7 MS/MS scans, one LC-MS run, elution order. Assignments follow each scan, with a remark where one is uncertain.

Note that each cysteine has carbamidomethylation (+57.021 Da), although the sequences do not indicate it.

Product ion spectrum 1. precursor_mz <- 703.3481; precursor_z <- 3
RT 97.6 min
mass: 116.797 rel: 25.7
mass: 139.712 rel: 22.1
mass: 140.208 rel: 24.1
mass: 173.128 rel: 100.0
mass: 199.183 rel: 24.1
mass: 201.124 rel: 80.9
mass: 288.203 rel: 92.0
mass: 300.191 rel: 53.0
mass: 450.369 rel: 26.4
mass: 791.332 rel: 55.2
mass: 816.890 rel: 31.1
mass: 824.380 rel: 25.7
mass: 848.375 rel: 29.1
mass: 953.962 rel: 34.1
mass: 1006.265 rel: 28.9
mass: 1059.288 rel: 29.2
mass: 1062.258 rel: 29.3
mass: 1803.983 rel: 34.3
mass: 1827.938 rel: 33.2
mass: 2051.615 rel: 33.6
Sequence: SIVILGDKDKEDM[Oxidation]DEDLR with an M+1 precursor (60%)
Fragment matches:
mass: 116.797 rel: 25.7 ann: ?
mass: 139.712 rel: 22.1 ann: ?
mass: 140.208 rel: 24.1 ann: ?
mass: 173.128 rel: 100.0 ann: a2
mass: 199.183 rel: 24.1 ann: ?
mass: 201.124 rel: 80.9 ann: b2
mass: 288.203 rel: 92.0 ann: y2
mass: 300.191 rel: 53.0 ann: b3
mass: 450.369 rel: 26.4 ann: ?
mass: 791.332 rel: 55.2 ann: y13^2
mass: 816.890 rel: 31.1 ann: ?
mass: 824.380 rel: 25.7 ann: ?
mass: 848.375 rel: 29.1 ann: ?
mass: 953.962 rel: 34.1 ann: y16^2
mass: 1006.265 rel: 28.9 ann: ?
mass: 1059.288 rel: 29.2 ann: ?
mass: 1062.258 rel: 29.3 ann: ?
mass: 1803.983 rel: 34.3 ann: ?
mass: 1827.938 rel: 33.2 ann: ?
mass: 2051.615 rel: 33.6 ann: ?

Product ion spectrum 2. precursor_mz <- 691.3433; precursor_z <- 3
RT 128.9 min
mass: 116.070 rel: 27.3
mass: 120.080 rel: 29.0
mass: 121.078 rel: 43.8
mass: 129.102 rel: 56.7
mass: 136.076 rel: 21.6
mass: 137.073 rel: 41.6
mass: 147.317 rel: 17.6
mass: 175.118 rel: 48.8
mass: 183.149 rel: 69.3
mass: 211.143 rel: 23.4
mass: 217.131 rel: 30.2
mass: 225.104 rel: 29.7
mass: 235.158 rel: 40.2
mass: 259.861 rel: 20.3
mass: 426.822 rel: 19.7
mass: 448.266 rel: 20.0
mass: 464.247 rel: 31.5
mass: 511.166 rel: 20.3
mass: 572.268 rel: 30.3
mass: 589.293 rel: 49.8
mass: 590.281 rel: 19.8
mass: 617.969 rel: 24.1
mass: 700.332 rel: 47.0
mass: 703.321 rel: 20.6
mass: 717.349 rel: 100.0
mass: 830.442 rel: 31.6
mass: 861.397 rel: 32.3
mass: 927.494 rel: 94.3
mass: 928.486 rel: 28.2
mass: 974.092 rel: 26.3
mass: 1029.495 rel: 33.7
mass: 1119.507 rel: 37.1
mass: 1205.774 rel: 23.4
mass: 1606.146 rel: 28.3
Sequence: LDKPYEDPANPIQGLEDR with an M+2 precursor (85%)
Fragment matches:
mass: 116.070 rel: 27.3 ann: ?
mass: 120.080 rel: 29.0 ann: ?
mass: 121.078 rel: 43.8 ann: ?
mass: 129.102 rel: 56.7 ann: ?
mass: 136.076 rel: 21.6 ann: Y immonium
mass: 137.073 rel: 41.6 ann: ?
mass: 147.317 rel: 17.6 ann: ?
mass: 175.118 rel: 48.8 ann: y1
mass: 183.149 rel: 69.3 ann: int. PI-28
mass: 211.143 rel: 23.4 ann: int. PI
mass: 217.131 rel: 30.2 ann: ?
mass: 225.104 rel: 29.7 ann: ?
mass: 235.158 rel: 40.2 ann: ?
mass: 259.861 rel: 20.3 ann: ?
mass: 426.822 rel: 19.7 ann: ?
mass: 448.266 rel: 20.0 ann: ?
mass: 464.247 rel: 31.5 ann: y8^2
mass: 511.166 rel: 20.3 ann: ?
mass: 572.268 rel: 30.3 ann: b10^2
mass: 589.293 rel: 49.8 ann: y5
mass: 590.281 rel: 19.8 ann: ?
mass: 617.969 rel: 24.1 ann: ?
mass: 700.332 rel: 47.0 ann: y6-17
mass: 703.321 rel: 20.6 ann: ?
mass: 717.349 rel: 100.0 ann: y6
mass: 830.442 rel: 31.6 ann: y7
mass: 861.397 rel: 32.3 ann: b7
mass: 927.494 rel: 94.3 ann: y8
mass: 928.486 rel: 28.2 ann: ?
mass: 974.092 rel: 26.3 ann: ?
mass: 1029.495 rel: 33.7 ann: b9
mass: 1119.507 rel: 37.1 ann: ?
mass: 1205.774 rel: 23.4 ann: ?
mass: 1606.146 rel: 28.3 ann: ?

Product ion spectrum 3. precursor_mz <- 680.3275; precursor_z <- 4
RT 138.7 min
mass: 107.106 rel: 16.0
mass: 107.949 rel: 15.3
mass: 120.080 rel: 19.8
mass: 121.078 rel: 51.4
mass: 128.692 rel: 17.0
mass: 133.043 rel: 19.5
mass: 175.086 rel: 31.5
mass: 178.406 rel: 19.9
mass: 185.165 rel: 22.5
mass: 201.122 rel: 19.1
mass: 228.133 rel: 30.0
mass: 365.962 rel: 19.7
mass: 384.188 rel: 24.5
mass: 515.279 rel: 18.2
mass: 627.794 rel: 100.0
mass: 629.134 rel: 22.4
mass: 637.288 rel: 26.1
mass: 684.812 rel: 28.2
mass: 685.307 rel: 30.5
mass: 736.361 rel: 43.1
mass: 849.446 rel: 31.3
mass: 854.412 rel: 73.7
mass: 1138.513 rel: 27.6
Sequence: GDN[Deamidated]HVLVLCEVLNPDSTPHETNTR (80%)
Fragment matches:
mass: 107.106 rel: 16.0 ann: ?
mass: 107.949 rel: 15.3 ann: ?
mass: 120.080 rel: 19.8 ann: ?
mass: 121.078 rel: 51.4 ann: ?
mass: 128.692 rel: 17.0 ann: ?
mass: 133.043 rel: 19.5 ann: C(cam) immonium
mass: 175.086 rel: 31.5 ann: ?
mass: 178.406 rel: 19.9 ann: ?
mass: 185.165 rel: 22.5 ann: ?
mass: 201.122 rel: 19.1 ann: ?
mass: 228.133 rel: 30.0 ann: int. LN
mass: 365.962 rel: 19.7 ann: ?
mass: 384.188 rel: 24.5 ann: ?
mass: 515.279 rel: 18.2 ann: ?
mass: 627.794 rel: 100.0 ann: y11^2
mass: 629.134 rel: 22.4 ann: ?
mass: 637.288 rel: 26.1 ann: b6
mass: 684.812 rel: 28.2 ann: y12^2
mass: 685.307 rel: 30.5 ann: ?
mass: 736.361 rel: 43.1 ann: b7
mass: 849.446 rel: 31.3 ann: b8
mass: 854.412 rel: 73.7 ann: y7
mass: 1138.513 rel: 27.6 ann: b10

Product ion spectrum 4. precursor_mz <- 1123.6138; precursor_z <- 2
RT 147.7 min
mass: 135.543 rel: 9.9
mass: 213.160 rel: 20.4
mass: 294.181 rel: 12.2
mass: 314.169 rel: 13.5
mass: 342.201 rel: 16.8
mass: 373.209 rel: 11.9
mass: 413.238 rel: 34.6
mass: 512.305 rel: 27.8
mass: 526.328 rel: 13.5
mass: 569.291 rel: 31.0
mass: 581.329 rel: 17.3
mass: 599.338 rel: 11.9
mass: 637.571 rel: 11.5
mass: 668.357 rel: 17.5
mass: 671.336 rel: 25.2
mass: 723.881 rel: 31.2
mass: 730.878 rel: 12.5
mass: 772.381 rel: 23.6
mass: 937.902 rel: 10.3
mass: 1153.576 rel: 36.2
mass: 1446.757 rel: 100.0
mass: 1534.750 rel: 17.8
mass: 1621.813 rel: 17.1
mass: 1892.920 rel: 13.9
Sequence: VLEAVLSSPPVPNAVTPSNPEK with an M+1 precursor (85%)
Fragment matches:
mass: 135.543 rel: 9.9 ann: ?
mass: 213.160 rel: 20.4 ann: b2
mass: 294.181 rel: 12.2 ann: int. PPV
mass: 314.169 rel: 13.5 ann: int. LEA
mass: 342.201 rel: 16.8 ann: b3
mass: 373.209 rel: 11.9 ann: y3
mass: 413.238 rel: 34.6 ann: b4
mass: 512.305 rel: 27.8 ann: b5
mass: 526.328 rel: 13.5 ann: ?
mass: 569.291 rel: 31.0 ann: ?
mass: 581.329 rel: 17.3 ann: ?
mass: 599.338 rel: 11.9 ann: ?
mass: 637.571 rel: 11.5 ann: ?
mass: 668.357 rel: 17.5 ann: ?
mass: 671.336 rel: 25.2 ann: y6
mass: 723.881 rel: 31.2 ann: y14^2
mass: 730.878 rel: 12.5 ann: ?
mass: 772.381 rel: 23.6 ann: y7
mass: 937.902 rel: 10.3 ann: ?
mass: 1153.576 rel: 36.2 ann: y11
mass: 1446.757 rel: 100.0 ann: y14
mass: 1534.750 rel: 17.8 ann: ?
mass: 1621.813 rel: 17.1 ann: ?
mass: 1892.920 rel: 13.9 ann: ?

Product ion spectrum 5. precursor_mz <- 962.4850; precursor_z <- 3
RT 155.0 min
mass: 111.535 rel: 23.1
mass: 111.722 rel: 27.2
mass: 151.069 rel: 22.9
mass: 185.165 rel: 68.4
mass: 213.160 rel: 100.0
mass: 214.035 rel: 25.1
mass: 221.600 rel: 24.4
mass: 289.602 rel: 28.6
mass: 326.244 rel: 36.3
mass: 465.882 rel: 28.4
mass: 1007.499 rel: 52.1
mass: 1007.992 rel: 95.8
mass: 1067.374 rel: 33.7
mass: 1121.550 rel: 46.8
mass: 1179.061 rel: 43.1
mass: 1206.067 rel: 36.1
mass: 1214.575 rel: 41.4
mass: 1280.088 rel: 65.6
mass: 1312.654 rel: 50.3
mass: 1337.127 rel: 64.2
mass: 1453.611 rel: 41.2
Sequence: IVLMADEVYQQNVYQDERPFISAR with an M+1 precursor (90%)
Fragment matches:
mass: 111.535 rel: 23.1 ann: ?
mass: 111.722 rel: 27.2 ann: ?
mass: 151.069 rel: 22.9 ann: ?
mass: 185.165 rel: 68.4 ann: a2
mass: 213.160 rel: 100.0 ann: b2
mass: 214.035 rel: 25.1 ann: ?
mass: 221.600 rel: 24.4 ann: ?
mass: 289.602 rel: 28.6 ann: ?
mass: 326.244 rel: 36.3 ann: b3
mass: 465.882 rel: 28.4 ann: ?
mass: 1007.499 rel: 52.1 ann: y16^2
mass: 1007.992 rel: 95.8 ann: ?
mass: 1067.374 rel: 33.7 ann: ?
mass: 1121.550 rel: 46.8 ann: y18^2
mass: 1179.061 rel: 43.1 ann: y19^2
mass: 1206.067 rel: 36.1 ann: y20-17^2
mass: 1214.575 rel: 41.4 ann: y20^2
mass: 1280.088 rel: 65.6 ann: y21^2
mass: 1312.654 rel: 50.3 ann: ?
mass: 1337.127 rel: 64.2 ann: ?
mass: 1453.611 rel: 41.2 ann: ?

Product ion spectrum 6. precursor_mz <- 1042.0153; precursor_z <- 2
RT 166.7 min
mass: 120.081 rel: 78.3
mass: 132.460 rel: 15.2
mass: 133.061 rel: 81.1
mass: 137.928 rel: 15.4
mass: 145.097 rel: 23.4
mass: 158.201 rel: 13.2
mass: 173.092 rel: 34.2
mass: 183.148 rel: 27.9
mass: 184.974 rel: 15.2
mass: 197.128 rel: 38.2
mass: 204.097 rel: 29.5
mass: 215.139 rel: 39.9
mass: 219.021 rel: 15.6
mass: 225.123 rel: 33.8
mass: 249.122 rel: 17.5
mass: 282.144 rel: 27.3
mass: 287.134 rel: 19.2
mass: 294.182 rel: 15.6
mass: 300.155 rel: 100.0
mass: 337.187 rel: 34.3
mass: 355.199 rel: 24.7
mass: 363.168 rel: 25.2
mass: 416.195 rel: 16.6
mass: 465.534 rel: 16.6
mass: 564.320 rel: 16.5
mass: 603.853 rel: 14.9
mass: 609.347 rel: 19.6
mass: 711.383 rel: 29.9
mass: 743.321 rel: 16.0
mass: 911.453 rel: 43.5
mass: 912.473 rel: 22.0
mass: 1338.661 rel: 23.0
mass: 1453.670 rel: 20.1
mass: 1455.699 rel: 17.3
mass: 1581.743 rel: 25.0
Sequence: LTASGAGADGDAALAEFGNVFK with an M+1 precursor (90%)
Fragment matches:
mass: 120.081 rel: 78.3 ann: F immonium
mass: 132.460 rel: 15.2 ann: ?
mass: 133.061 rel: 81.1 ann: ?
mass: 137.928 rel: 15.4 ann: ?
mass: 145.097 rel: 23.4 ann: ?
mass: 158.201 rel: 13.2 ann: ?
mass: 173.092 rel: 34.2 ann: ?
mass: 183.148 rel: 27.9 ann: ?
mass: 184.974 rel: 15.2 ann: ?
mass: 197.128 rel: 38.2 ann: b2-18
mass: 204.097 rel: 29.5 ann: ?
mass: 215.139 rel: 39.9 ann: b2
mass: 219.021 rel: 15.6 ann: ?
mass: 225.123 rel: 33.8 ann: ?
mass: 249.122 rel: 17.5 ann: ?
mass: 282.144 rel: 27.3 ann: ?
mass: 287.134 rel: 19.2 ann: int. ASGA
mass: 294.182 rel: 15.6 ann: y2
mass: 300.155 rel: 100.0 ann: ?
mass: 337.187 rel: 34.3 ann: ?
mass: 355.199 rel: 24.7 ann: b4-18
mass: 363.168 rel: 25.2 ann: ?
mass: 416.195 rel: 16.6 ann: ?
mass: 465.534 rel: 16.6 ann: ?
mass: 564.320 rel: 16.5 ann: y5
mass: 603.853 rel: 14.9 ann: ?
mass: 609.347 rel: 19.6 ann: ?
mass: 711.383 rel: 29.9 ann: y6
mass: 743.321 rel: 16.0 ann: ?
mass: 911.453 rel: 43.5 ann: y8
mass: 912.473 rel: 22.0 ann: ?
mass: 1338.661 rel: 23.0 ann: y13
mass: 1453.670 rel: 20.1 ann: y14
mass: 1455.699 rel: 17.3 ann: ?
mass: 1581.743 rel: 25.0 ann: y16

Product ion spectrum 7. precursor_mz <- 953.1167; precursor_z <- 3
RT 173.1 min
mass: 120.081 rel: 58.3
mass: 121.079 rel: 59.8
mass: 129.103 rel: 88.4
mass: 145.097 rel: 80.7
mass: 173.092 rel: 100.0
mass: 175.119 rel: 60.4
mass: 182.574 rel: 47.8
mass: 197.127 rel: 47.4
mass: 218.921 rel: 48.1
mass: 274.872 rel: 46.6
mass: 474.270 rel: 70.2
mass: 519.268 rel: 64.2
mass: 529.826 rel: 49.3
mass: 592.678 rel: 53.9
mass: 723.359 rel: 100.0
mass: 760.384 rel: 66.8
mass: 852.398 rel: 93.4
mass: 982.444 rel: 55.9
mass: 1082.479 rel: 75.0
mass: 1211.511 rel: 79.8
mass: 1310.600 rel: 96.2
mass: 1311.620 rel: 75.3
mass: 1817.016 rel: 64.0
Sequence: TATN[Deamidated]IDVDEVKMEVVETEEGFGWTR with an M+1 precursor (70%); TATNIDVDEVKMEVVETEEGFGWTR with an M+2 precursor (15%)
Fragment matches, assuming the first:
mass: 120.081 rel: 58.3 ann: F immonium
mass: 121.079 rel: 59.8 ann: ?
mass: 129.103 rel: 88.4 ann: ?
mass: 145.097 rel: 80.7 ann: a2
mass: 173.092 rel: 100.0 ann: b2
mass: 175.119 rel: 60.4 ann: y1
mass: 182.574 rel: 47.8 ann: ?
mass: 197.127 rel: 47.4 ann: ?
mass: 218.921 rel: 48.1 ann: ?
mass: 274.872 rel: 46.6 ann: ?
mass: 474.270 rel: 70.2 ann: ?
mass: 519.268 rel: 64.2 ann: y4
mass: 529.826 rel: 49.3 ann: ?
mass: 592.678 rel: 53.9 ann: ?
mass: 723.359 rel: 100.0 ann: y6
mass: 760.384 rel: 66.8 ann: ?
mass: 852.398 rel: 93.4 ann: y7
mass: 982.444 rel: 55.9 ann: ?
mass: 1082.479 rel: 75.0 ann: y9
mass: 1211.511 rel: 79.8 ann: y10
mass: 1310.600 rel: 96.2 ann: y11
mass: 1311.620 rel: 75.3 ann: ?
mass: 1817.016 rel: 64.0 ann: ?

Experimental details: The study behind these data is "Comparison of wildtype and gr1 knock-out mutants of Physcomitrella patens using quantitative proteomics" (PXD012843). Sampled organism(s): Physcomitrium patens. Proteins were digested with trypsin. Measured on Q Exactive (HCD).